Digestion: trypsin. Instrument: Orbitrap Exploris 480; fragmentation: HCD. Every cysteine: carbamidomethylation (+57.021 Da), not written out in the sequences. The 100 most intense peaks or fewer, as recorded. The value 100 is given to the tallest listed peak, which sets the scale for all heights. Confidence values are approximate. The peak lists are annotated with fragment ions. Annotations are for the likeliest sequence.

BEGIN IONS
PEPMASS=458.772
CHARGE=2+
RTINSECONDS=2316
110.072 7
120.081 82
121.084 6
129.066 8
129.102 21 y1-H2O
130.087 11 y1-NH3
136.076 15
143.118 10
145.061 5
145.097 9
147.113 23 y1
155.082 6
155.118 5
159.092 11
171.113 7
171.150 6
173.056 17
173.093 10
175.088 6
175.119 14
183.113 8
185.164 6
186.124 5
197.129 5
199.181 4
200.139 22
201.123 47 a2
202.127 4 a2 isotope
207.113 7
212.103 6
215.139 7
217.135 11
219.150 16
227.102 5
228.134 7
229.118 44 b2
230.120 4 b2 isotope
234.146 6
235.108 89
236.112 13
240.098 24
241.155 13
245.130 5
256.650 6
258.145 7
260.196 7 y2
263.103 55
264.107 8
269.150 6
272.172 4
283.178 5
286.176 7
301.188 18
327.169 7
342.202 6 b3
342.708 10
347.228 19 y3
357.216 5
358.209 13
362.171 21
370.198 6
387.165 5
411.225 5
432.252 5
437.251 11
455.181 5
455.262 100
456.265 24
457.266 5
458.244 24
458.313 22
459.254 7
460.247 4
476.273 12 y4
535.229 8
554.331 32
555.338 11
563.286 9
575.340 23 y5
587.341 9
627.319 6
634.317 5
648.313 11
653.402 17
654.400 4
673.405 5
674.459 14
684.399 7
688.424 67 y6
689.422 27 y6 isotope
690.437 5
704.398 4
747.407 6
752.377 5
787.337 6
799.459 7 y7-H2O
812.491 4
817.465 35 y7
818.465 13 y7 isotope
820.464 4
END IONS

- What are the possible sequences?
  VELVESLK (prob. 0.99)

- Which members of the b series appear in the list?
  b2 and b3.

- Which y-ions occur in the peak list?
  y1, y2, y3, y4, y5, y6 and y7.